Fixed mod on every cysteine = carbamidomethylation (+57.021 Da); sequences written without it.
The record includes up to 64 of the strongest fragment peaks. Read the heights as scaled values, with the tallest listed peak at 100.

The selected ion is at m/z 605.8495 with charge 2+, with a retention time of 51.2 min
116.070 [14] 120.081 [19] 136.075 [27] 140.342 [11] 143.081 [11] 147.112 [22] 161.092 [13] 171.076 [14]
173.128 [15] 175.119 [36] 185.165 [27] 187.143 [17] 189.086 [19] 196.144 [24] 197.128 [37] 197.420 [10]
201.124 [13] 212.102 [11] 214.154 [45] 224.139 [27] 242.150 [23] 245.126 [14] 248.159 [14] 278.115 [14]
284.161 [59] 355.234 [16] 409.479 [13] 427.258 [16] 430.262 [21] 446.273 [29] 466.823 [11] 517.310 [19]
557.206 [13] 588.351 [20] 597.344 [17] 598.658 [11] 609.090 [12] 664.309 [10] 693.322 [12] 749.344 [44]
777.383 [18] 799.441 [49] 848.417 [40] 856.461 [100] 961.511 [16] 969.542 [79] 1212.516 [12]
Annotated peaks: 175.119 is y1, 446.273 is y4, 517.310 is y5, 588.351 is y6, 799.441 is y8, 856.461 is y9, 969.542 is y10, 242.150 is b2, 355.234 is b3, 245.126 is y2-NH3, 224.139 is b2-H2O, 214.154 is a2, 597.344 is p-NH3^2, 143.081 is internal AA, 173.128 is internal LS-CO, 201.124 is internal LS, 212.102 is internal PN
Peptide call: QLLGPNAAALSR
How sure: near certain, 99%
Other contenders: none close
Precursor mass error: +1.2 ppm
Explained intensity: 47%
Bonds covered: 7 of 11
Protein match: Pleckstrin homology domain-containing family G member 2 (PLEKHG2, Q9H7P9)
Residues: 1268-1279
Organism: Homo sapiens

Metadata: Sampled organism(s): Homo sapiens. Conditions of this sample: strain: OSU-CLL; material: cells; treatment: alkyne-tagged analog 19; time: 2 h; extract: click-chemistry biotin azide streptavidin pull-down, tryptic digest. enzyme=trypsin. Fragmentation was carried out by HCD, with Orbitrap Fusion Lumos as the instrument.